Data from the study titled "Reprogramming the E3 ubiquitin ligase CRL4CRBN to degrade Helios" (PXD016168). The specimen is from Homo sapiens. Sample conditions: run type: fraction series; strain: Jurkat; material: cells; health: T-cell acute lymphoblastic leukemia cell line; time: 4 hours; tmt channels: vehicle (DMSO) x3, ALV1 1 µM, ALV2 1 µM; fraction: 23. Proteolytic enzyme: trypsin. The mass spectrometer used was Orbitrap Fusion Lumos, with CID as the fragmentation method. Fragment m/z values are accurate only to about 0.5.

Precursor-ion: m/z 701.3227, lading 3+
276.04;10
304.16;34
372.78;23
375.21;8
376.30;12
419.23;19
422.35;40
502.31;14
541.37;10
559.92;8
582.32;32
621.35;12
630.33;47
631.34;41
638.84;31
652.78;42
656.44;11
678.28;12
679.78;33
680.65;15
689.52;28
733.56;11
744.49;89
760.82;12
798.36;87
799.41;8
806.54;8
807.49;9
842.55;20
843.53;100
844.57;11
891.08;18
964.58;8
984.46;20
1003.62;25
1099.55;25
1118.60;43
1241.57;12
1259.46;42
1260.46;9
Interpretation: [TMT6plex]-C[Carbamidomethyl]LQIVC[Carbamidomethyl]DWTDYDER
Estimated probability: 0.99
Bond coverage: 9 of 13
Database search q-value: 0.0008
Protein match: UDP-N-acetylglucosamine--peptide N-acetylglucosaminyltransferase 110 kDa subunit (OGT, O15294)
Location: 472-485
Protein's organism: Homo sapiens
Neutral mass: 2100.946 Da
Stretches of unproven order: C1-I4, T9-D10
Assigned peaks:
- 304.16: y(2)
- 372.78: b(4)^2
- 419.23: y(3)
- 422.35: b(5)^2
- 502.31: b(6)^2
- 541.37: y(8)-H2O^2
- 559.92: b(7)^2
- 582.32: y(4)
- 621.35: y(9)-H2O^2
- 630.33: y(9)^2
- 652.78: b(8)^2
- 679.78: y(10)^2
- 744.49: b(4)
- 760.82: b(10)^2
- 798.36: y(6)
- 799.41: y(6) 13C
- 842.55: b(11)^2
- 843.53: b(5)
- 844.57: b(5) 13C
- 891.08: b(12)-H2O^2
- 964.58: b(13)^2
- 984.46: y(7)
- 1003.62: b(6)
- 1099.55: y(8)
- 1118.60: b(7)
- 1259.46: y(9)
- 1260.46: y(9) 13C